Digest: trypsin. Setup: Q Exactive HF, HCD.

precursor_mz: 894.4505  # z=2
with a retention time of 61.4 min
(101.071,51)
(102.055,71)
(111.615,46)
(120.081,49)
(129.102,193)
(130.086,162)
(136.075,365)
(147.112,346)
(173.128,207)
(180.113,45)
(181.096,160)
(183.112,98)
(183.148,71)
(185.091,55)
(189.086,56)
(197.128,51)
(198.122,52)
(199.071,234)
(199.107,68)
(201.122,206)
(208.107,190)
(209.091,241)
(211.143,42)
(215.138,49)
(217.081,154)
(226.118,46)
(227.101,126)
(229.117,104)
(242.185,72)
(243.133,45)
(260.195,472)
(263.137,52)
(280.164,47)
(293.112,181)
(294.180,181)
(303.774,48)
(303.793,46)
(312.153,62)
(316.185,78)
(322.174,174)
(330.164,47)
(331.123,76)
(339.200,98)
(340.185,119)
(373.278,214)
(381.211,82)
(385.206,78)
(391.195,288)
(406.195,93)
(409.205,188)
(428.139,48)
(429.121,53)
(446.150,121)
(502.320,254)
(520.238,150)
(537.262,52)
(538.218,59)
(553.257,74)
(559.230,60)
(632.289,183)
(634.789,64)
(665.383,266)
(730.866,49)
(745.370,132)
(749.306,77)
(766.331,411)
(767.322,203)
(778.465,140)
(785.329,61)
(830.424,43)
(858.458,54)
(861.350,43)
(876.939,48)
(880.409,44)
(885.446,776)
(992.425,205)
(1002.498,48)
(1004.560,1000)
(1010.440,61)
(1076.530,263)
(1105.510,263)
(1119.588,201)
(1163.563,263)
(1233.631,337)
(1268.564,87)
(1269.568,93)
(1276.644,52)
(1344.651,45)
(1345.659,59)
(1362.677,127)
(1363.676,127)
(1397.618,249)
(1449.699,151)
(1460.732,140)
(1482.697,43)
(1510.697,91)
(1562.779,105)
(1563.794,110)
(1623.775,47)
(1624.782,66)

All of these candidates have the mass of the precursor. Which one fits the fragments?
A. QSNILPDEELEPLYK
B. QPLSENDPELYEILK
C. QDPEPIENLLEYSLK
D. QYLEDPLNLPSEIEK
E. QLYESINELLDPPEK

Option B.

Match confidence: high
Assigned peaks: a(1) (101.071), immonium E (102.055), y(1)-H2O (129.102), y(1)-NH3 (130.086), immonium Y (136.075), y(1) (147.112), int. LS-CO (173.128), int. LS-H2O (183.112), int. PL-CO (183.148), int. SE-CO (189.086), a(2) (198.122), int. SE-H2O (199.071), int. PE-CO (199.107), int. LS (201.122), b(2)-H2O (208.107), b(2)-NH3 (209.091), int. PL (211.143), int. EL-CO (215.138), int. SE (217.081), b(2) (226.118), int. PE (227.101), y(2)-H2O (242.185), int. EL (243.133), y(2) (260.195), int. YE (293.112), int. LSE-H2O (312.153), b(3)-NH3 (322.174), int. LSE (330.164), int. SEN (331.123), b(3) (339.200), int. PEL (340.185), y(3) (373.278), int. ELY (406.195), b(4)-NH3 (409.205), int. SEND (446.150), y(4) (502.320), b(5)-H2O (537.262), int. PELYE (632.289), y(5) (665.383), int. PELYEI (745.370), b(7)-H2O (766.331), b(7)-NH3 (767.322), y(6) (778.465), y(14)++ (830.424), precursor-H2O++ (885.446), b(9)-H2O (992.425), y(8) (1004.560), b(9) (1010.440), b(10)-H2O (1105.510), y(9) (1119.588), y(10) (1233.631), b(11)-H2O (1268.564), b(11)-NH3 (1269.568), y(11)-H2O (1344.651), y(11)-H2O M+1 (1345.659), y(11) (1362.677), y(11) M+1 (1363.676), b(12)-H2O (1397.618), y(12) (1449.699), b(13)-H2O (1510.697), y(13) (1562.779), y(13) M+1 (1563.794), b(14)-H2O (1623.775), b(14)-H2O M+1 (1624.782)